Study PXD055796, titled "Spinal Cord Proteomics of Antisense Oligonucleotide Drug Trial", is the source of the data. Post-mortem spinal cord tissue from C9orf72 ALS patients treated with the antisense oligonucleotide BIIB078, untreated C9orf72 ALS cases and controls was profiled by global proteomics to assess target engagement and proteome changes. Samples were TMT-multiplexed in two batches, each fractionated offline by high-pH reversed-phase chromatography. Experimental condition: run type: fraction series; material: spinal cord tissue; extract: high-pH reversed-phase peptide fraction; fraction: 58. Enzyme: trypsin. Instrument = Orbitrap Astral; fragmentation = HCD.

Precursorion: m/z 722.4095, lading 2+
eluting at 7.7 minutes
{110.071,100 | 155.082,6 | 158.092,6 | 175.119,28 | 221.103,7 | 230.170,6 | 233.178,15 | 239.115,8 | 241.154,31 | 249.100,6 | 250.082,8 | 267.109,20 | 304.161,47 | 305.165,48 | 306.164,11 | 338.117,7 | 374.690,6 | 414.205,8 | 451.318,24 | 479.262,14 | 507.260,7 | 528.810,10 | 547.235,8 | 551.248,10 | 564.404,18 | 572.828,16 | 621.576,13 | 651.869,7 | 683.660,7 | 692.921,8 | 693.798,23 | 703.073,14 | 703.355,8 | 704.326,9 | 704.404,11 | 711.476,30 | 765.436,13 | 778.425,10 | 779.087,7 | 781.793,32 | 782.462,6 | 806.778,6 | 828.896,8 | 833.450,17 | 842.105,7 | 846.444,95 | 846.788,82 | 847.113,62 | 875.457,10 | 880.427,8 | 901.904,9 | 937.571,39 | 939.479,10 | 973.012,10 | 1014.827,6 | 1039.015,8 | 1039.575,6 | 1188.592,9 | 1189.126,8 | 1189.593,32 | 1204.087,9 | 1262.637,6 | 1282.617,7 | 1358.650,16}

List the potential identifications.
(ac)-VVEHPEFLK(tmtpro), probability 0.99

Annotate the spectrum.
110.071: imm H, 937.571: y5, 241.154: b2, 711.476: y3, 451.318: y1, 564.404: y2, 479.262: a4, 528.810: y6-H2O++, 880.427: b7, 507.260: b4, 651.869: y8++